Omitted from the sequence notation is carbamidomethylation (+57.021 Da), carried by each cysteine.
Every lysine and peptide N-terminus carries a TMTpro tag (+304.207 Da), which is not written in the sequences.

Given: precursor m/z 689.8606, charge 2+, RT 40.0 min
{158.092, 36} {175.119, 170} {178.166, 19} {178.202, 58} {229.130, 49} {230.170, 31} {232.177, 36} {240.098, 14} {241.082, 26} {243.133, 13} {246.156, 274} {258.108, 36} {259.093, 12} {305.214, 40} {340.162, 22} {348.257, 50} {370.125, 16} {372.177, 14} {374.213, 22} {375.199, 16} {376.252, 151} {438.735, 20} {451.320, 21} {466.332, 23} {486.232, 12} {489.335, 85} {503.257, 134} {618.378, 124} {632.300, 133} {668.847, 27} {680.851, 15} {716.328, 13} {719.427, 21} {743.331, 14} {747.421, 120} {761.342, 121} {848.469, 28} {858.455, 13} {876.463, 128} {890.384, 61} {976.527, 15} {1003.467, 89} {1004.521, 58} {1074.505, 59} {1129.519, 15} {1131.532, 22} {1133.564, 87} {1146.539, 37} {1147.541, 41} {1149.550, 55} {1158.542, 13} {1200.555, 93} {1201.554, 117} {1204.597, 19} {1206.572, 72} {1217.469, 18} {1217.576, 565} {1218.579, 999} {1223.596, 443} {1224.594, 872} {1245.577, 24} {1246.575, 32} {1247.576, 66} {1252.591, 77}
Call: ALEEEQEAR
ID confidence: very strong, 99%
Runners-up: n/a
Formula: C51[13C]7H96N14[15N]2O22
Precursor error: +0.4 ppm
Organism: Mus musculus
Neutral mass: 1377.707 Da
Peak labels:
* 158.092 = y1-NH3
* 175.119 = y1
* 229.130 = y2-NH3
* 246.156 = y2
* 305.214 = intact tag
* 348.257 = a1
* 372.177 = internal LEE
* 375.199 = y3
* 376.252 = b1
* 486.232 = y4-NH3
* 489.335 = b2
* 503.257 = y4
* 618.378 = b3
* 632.300 = y5
* 680.851 = prec-H2O++
* 719.427 = a4
* 743.331 = y6-H2O
* 747.421 = b4
* 761.342 = y6
* 848.469 = a5
* 858.455 = b5-H2O
* 876.463 = b5
* 890.384 = y7
* 976.527 = a6
* 1003.467 = y8
* 1004.521 = b6
* 1133.564 = b7
* 1204.597 = b8

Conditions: The sample is from Mus musculus. Experimental condition: strain: 3T3-L1; material: preadipocytes; method: TMTpro labelling, no fractionation. Proteolysis: trypsin. Precursors were fragmented using HCD.